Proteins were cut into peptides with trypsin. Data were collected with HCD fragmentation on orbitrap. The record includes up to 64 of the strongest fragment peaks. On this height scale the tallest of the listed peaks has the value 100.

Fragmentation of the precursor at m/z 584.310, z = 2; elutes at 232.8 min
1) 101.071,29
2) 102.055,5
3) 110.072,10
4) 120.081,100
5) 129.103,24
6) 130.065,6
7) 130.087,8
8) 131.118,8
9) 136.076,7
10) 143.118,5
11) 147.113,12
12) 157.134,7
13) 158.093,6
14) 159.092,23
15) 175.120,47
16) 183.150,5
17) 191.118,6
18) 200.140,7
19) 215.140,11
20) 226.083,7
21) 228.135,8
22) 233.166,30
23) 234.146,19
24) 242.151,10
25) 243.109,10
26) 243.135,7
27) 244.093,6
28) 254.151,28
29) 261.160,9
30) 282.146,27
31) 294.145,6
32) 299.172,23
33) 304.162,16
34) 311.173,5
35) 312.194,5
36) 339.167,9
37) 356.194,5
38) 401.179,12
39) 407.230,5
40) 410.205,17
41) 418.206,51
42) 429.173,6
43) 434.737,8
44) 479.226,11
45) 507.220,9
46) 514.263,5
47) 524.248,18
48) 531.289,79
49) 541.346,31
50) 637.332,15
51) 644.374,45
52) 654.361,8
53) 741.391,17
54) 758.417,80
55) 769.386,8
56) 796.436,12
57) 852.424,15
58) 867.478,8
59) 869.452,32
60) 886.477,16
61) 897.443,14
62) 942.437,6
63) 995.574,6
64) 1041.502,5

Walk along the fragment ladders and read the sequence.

Charge 2+ and m/z 584.310 put the neutral mass of the precursor at 1166.605 Da.

y ions: C-terminus first, starting mass water plus a proton (19.018):
y1 175.120: +156.102 = R
y2 304.162: +129.042 = E
y3 418.206: +114.044 = N
y4 531.289: +113.083 = L/I
y5 644.374: +113.085 = L/I
y6 758.417: +114.043 = N
y7 886.477: +128.060 = Q
Intact peptide (MH+) less the final y ion: 281.14 = a gap, left open

Beginning at a proton (1.007), read the b ions from the N-terminus:
b(n) 282.146: +281.139 = a gap, left open
b(n) 410.205: +128.059 = Q
b(n) 524.248: +114.043 = N
b(n) 637.332: +113.084 = L/I

Partial sequence: <281.139>QNLLNER. L stands for leucine or isoleucine, which have the same mass.

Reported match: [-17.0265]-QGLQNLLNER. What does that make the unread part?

281.139 = [-17.0265]-QGL (calculated 281.138)
Total: 1166.604 Da calculated, 1166.605 Da from the precursor.

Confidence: 99%
Annotation:
- y1, 175.12
- y2, 304.16
- y3, 418.21
- y4, 531.29
- y5, 644.37
- y6, 758.42
- y7, 886.48
- b3, 282.15
- b4, 410.21
- b5, 524.25
- b6, 637.33
- y1-NH3, 158.09
- y3-NH3, 401.18
- y4-NH3, 514.26
- y6-NH3, 741.39
- y7-NH3, 869.45
- y7-H2O(2+), 434.74
- b5-NH3, 507.22
- a3, 254.15
- NL-CO internal, 200.14
- NE-H2O internal, 226.08
- NL internal, 228.14
- LQ internal, 242.15
- QN internal, 243.11
- NE internal, 244.09
- GLQ internal, 299.17
- LQN internal, 356.19
- Imm-Q, 101.07
- Imm-E, 102.06